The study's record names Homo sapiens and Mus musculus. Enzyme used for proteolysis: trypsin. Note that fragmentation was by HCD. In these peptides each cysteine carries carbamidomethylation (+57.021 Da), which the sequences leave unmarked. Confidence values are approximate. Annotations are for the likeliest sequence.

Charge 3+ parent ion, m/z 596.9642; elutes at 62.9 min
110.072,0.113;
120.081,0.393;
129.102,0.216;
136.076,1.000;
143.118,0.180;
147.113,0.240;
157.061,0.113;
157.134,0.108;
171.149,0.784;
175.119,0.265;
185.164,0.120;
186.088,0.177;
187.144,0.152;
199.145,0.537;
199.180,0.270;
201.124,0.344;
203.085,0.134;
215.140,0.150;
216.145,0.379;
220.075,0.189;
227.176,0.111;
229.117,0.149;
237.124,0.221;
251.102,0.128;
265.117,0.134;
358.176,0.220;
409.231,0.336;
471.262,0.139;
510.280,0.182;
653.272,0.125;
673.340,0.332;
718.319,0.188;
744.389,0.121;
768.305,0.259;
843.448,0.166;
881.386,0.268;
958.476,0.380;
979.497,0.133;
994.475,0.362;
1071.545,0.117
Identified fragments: y1 = 175.119; y3 = 409.231; y4 = 510.280; y5 = 673.340; y7 = 843.448; y8 = 958.476; y9 = 1071.545; b6 = 718.319; a2 = 220.075; int. PPY = 358.176; int. PPYI = 471.262; Imm-H = 110.072; Imm-Y = 136.076
Call: CSPPYILN(+0.98)GIYTPHR
Estimated probability: 0.99
Mods: deamidation on N8 | Calculated mass: 1787.8665 Da | Precursor mass error: +2.4 ppm | Intensity explained: 36% | Bond coverage: 7 of 14 | Stretches of unproven order: C1-I6, G9-I10, P13-H14